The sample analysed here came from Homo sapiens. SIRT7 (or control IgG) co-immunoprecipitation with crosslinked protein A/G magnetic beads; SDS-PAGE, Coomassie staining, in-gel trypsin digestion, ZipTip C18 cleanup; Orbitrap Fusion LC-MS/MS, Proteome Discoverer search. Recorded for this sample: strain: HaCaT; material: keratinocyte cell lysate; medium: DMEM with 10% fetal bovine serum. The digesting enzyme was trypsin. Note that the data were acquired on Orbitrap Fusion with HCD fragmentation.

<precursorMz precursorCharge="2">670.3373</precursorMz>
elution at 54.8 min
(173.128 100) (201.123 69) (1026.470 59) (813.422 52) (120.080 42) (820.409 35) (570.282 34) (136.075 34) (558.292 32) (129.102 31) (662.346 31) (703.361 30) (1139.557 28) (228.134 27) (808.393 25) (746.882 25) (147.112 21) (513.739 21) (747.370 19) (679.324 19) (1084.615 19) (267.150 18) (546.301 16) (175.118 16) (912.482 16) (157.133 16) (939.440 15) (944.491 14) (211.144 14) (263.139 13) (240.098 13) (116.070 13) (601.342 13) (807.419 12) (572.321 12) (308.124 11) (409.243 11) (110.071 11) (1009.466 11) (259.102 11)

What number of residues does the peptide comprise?
11 residues.

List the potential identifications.
1. SIISMFDRENK [99%]

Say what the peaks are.
immonium F	120.080
y1-H2O+	129.102
y1+	147.112
a2+	173.128
b2+	201.123
y8++	513.739
y4+	546.301
y9++	570.282
y6+	808.393
y7+	939.440
y8+	1026.470
y9+	1139.557

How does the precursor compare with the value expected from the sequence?
The theoretical m/z is 670.3374, which gives an error of -0.1 ppm.

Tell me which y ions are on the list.
y1, y4, y6, y7, y8 and y9.

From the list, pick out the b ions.
b2.